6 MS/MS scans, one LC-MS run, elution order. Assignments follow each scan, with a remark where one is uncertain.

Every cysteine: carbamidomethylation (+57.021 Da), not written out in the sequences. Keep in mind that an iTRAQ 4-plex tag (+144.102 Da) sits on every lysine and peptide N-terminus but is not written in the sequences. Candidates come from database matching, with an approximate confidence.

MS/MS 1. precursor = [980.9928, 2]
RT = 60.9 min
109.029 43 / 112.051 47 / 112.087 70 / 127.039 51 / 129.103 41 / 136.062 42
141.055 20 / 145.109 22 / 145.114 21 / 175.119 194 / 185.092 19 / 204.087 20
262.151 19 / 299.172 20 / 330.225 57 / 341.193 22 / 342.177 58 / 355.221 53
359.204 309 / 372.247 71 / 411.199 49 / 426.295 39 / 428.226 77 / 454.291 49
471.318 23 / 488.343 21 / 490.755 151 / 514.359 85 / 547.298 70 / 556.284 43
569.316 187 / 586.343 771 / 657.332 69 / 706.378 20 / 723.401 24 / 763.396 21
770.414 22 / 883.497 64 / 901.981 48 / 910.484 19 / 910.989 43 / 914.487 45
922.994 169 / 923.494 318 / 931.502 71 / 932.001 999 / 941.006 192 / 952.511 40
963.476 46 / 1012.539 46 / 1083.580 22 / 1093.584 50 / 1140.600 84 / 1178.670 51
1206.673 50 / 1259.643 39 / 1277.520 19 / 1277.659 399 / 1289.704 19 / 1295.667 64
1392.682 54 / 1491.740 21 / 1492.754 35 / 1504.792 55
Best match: ARVDHGAEIITQS(+79.97)PSR (high, 99%)
What each peak is: 112.087 (imm(R-NH3)) | 145.109 (whole tag) | 175.119 (y1+) | 185.092 (PS internal) | 262.151 (y2+) | 341.193 (y3-H2O+) | 342.177 (y3-NH3+) | 355.221 (b2-NH3+) | 359.204 (y3+) | 372.247 (b2+) | 428.226 (y4-H3PO4+) | 454.291 (b3-NH3+) | 471.318 (b3+) | 490.755 (b8++) | 547.298 (b9++) | 556.284 (y5-H3PO4+) | 569.316 (b4-NH3+) | 586.343 (b4+) | 657.332 (y6-H3PO4+) | 706.378 (b5-NH3+) | 723.401 (b5+) | 763.396 (b6-NH3+) | 770.414 (y7-H3PO4+) | 883.497 (y8-H3PO4+) | 932.001 (parent-H3PO4++) | 963.476 (b8-NH3+) | 1012.539 (y9-H3PO4+) | 1083.580 (y10-H3PO4+) | 1093.584 (b9+) | 1140.600 (y11-H3PO4+) | 1178.670 (a10+) | 1206.673 (b10+) | 1277.659 (y12-H3PO4+) | 1289.704 (b11-H2O+) | 1392.682 (y13-H3PO4+) | 1504.792 (b13-H3PO4+)

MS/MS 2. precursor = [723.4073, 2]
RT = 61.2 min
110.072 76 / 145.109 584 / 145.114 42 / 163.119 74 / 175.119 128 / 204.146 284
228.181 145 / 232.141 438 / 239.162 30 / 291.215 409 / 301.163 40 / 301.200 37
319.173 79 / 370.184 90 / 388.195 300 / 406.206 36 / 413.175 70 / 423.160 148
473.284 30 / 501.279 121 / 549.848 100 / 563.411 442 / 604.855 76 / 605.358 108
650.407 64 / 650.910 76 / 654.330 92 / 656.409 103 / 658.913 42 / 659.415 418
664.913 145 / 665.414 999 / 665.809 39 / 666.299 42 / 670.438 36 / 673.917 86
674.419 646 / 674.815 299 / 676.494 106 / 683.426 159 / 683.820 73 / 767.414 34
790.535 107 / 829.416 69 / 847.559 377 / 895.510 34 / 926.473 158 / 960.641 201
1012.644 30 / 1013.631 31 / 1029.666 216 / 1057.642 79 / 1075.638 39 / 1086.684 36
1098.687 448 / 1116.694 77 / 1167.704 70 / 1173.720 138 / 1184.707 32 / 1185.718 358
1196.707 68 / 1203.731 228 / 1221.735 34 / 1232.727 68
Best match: SSS(+79.97)LGNLKK (high, 99%)
What each peak is: 145.109 (whole tag) | 204.146 (a1+) | 232.141 (b1+) | 291.215 (y1+) | 301.163 (b2-H2O+) | 319.173 (b2+) | 388.195 (b3-H3PO4+) | 501.279 (b4-H3PO4+) | 563.411 (y2+) | 674.419 (parent-H3PO4++) | 676.494 (y3+) | 790.535 (y4+) | 847.559 (y5+) | 960.641 (y6+) | 1029.666 (y7-H3PO4+) | 1116.694 (y8-H3PO4+)

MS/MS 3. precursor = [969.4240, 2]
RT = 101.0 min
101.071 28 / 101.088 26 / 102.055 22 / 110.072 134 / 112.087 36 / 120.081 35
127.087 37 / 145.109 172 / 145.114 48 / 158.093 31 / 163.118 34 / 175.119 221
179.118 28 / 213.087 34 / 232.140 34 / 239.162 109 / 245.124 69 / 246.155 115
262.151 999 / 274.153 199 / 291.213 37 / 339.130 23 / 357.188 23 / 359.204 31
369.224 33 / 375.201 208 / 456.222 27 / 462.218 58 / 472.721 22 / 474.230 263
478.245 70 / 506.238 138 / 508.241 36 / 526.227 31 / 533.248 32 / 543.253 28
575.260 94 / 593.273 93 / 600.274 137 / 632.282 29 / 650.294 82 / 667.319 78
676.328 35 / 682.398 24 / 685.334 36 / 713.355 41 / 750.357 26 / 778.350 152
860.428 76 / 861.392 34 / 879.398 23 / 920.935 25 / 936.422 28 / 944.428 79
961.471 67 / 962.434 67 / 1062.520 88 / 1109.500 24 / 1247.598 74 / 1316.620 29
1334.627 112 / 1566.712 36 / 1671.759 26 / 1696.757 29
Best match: ETMSGQTTFLGS(+79.97)PDSR (high, 99%)
What each peak is: 101.071 (imm(Q)) | 102.055 (imm(E)) | 112.087 (imm(R-NH3)) | 120.081 (imm(F)) | 145.109 (whole tag) | 158.093 (y1-NH3+) | 175.119 (y1+) | 213.087 (PD internal) | 245.124 (y2-NH3+) | 246.155 (a1+) | 262.151 (y2+) | 274.153 (b1+) | 357.188 (b2-H2O+) | 375.201 (b2+) | 456.222 (y4-H2O+) | 474.230 (y4+) | 478.245 (a3+) | 506.238 (b3+) | 543.253 (y5-H3PO4+) | 575.260 (b4-H2O+) | 593.273 (b4+) | 600.274 (y6-H3PO4+) | 632.282 (b5-H2O+) | 650.294 (b5+) | 713.355 (y7-H3PO4+) | 750.357 (a6+) | 778.350 (b6+) | 860.428 (y8-H3PO4+) | 861.392 (b7-H2O+) | 879.398 (b7+) | 961.471 (y9-H3PO4+) | 962.434 (b8-H2O+) | 1062.520 (y10-H3PO4+) | 1109.500 (b9-H2O+) | 1247.598 (y12-H3PO4+) | 1334.627 (y13-H3PO4+) | 1566.712 (y15-H3PO4+)

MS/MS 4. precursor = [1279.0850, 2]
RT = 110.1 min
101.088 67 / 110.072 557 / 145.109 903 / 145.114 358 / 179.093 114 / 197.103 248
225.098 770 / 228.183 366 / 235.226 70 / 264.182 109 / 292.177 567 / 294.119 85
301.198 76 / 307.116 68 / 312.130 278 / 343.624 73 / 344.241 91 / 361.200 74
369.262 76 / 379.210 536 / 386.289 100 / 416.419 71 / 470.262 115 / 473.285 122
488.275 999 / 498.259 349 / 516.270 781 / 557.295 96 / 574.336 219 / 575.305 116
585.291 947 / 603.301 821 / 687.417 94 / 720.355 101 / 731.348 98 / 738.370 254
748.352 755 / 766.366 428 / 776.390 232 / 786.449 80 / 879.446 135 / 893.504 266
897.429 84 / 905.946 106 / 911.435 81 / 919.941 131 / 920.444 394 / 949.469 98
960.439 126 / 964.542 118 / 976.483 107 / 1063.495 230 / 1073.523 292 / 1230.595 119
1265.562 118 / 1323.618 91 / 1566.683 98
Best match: FSHSYLS(+79.97)DSDTEAKLTETSA (medium, 75%) / FSHSYLSDS(+79.97)DTEAKLTETSA (very low, 20%)
What each peak is (first sequence): 110.072 (imm(H)) | 145.109 (whole tag) | 197.103 (SH-CO internal) | 225.098 (SH internal) | 264.182 (a1+) | 292.177 (b1+) | 294.119 (SHS-H2O internal) | 312.130 (SHS internal) | 344.241 (AK internal) | 361.200 (b2-H2O+) | 379.210 (b2+) | 386.289 (KL internal) | 473.285 (EAK internal) | 488.275 (a3+) | 498.259 (b3-H2O+) | 516.270 (b3+) | 574.336 (TEAK internal) | 575.305 (a4+) | 585.291 (b4-H2O+) | 603.301 (b4+) | 738.370 (a5+) | 748.352 (b5-H2O+) | 766.366 (b5+) | 879.446 (b6+) | 893.504 (y7+) | 919.941 (b14-H3PO4++) | 964.542 (y8+) | 976.483 (b15-H3PO4++) | 1063.495 (b8-H3PO4+) | 1265.562 (b10-H3PO4+) | 1566.683 (b13-H3PO4+)

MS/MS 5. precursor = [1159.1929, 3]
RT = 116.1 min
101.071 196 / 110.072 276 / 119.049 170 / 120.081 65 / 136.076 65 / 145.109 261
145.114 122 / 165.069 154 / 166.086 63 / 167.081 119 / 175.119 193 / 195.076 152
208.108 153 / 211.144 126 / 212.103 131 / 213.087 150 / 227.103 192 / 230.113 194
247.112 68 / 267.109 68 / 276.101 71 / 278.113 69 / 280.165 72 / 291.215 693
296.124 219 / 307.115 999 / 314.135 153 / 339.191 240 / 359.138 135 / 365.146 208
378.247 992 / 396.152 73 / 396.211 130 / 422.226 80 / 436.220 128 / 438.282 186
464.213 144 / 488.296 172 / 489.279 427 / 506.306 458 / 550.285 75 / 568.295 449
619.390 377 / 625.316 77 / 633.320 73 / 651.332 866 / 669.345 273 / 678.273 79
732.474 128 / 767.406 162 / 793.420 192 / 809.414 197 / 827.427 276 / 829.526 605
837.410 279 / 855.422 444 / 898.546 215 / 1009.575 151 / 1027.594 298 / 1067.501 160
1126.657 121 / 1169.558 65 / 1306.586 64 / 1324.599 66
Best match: GHTQTWPDTSS(+79.97)PEVM(+15.99)QTQVES(+79.97)PLLQSK (medium, 65%) / GHTQTWPDTS(+79.97)SPEVM(+15.99)QTQVES(+79.97)PLLQSK (very low, 20%) / GHTQTWPDT(+79.97)SSPEVM(+15.99)QTQVES(+79.97)PLLQSK (very low, 10%) / GHTQTWPDTSSPEVM(+15.99)QT(+79.97)QVES(+79.97)PLLQSK (very low, 5%)
What each peak is (first sequence): 101.071 (imm(Q)) | 110.072 (imm(H)) | 145.109 (whole tag) | 211.144 (PL internal) | 212.103 (TQ-H2O internal) | 213.087 (PD internal) | 227.103 (PE internal) | 230.113 (TQ internal) | 247.112 (VM(+15.99) internal) | 276.101 (M(+15.99)Q internal) | 291.215 (y1+) | 296.124 (PDT-H2O internal) | 314.135 (PDT internal) | 339.191 (b2+) | 378.247 (y2+) | 422.226 (b3-H2O+) | 488.296 (y3-H2O+) | 489.279 (y3-NH3+) | 506.306 (y3+) | 550.285 (b4-H2O+) | 568.295 (b4+) | 619.390 (y4+) | 651.332 (b5-H2O+) | 669.345 (b5+) | 732.474 (y5+) | 827.427 (a6+) | 829.526 (y6+) | 837.410 (b6-H2O+) | 855.422 (b6+) | 898.546 (y7-H3PO4+) | 1027.594 (y8-H3PO4+) | 1067.501 (b8+) | 1126.657 (y9-H3PO4+) | 1324.599 (b11-H3PO4+)

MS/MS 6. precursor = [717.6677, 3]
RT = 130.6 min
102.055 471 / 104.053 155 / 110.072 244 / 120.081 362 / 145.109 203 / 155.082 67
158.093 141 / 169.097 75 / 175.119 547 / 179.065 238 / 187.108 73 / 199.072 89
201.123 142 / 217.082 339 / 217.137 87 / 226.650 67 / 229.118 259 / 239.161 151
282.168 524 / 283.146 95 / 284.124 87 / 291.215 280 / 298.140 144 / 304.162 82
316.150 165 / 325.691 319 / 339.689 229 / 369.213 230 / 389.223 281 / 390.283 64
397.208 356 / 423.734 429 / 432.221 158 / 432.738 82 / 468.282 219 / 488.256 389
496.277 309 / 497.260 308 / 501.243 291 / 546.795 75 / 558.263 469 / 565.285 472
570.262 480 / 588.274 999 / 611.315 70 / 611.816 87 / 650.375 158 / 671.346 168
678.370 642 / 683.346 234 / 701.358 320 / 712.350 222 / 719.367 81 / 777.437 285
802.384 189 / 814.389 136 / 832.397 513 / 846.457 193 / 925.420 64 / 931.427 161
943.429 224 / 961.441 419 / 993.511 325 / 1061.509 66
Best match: HPEGIVSEVEMLSS(+79.97)QER (fairly high, 95%)
What each peak is: 102.055 (imm(E)) | 104.053 (imm(M)) | 110.072 (imm(H)) | 145.109 (whole tag) | 158.093 (y1-NH3+) | 169.097 (VS-H2O internal) | 175.119 (y1+) | 187.108 (VS internal) | 199.072 (SE-H2O internal) | 201.123 (LS internal) | 217.082 (SE internal) | 229.118 (EV internal) | 282.168 (b1+) | 283.146 (b4++) | 284.124 (PEG internal) | 298.140 (VSE-H2O internal) | 304.162 (y2+) | 316.150 (VSE internal) | 339.689 (b5++) | 389.223 (b6++) | 397.208 (PEGI internal) | 423.734 (b7-H2O++) | 432.221 (y3+) | 432.738 (b7++) | 488.256 (b8-H2O++) | 496.277 (PEGIV internal) | 497.260 (b8++) | 501.243 (y4-H3PO4+) | 546.795 (b9++) | 565.285 (b4+) | 588.274 (y5-H3PO4+) | 611.315 (b10++) | 611.816 (b10++ iso1) | 650.375 (a5+) | 678.370 (b5+) | 701.358 (y6-H3PO4+) | 777.437 (b6+) | 832.397 (y7-H3PO4+) | 846.457 (b7-H2O+) | 961.441 (y8-H3PO4+) | 993.511 (b8+)

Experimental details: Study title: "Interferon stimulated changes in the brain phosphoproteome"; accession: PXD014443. Taxonomy: Mus musculus. Experimental condition: material: primary astrocytes; extract: singly phosphorylated peptides; fraction: 2. For digestion, trypsin was used. Mass spectrometer used: Q Exactive.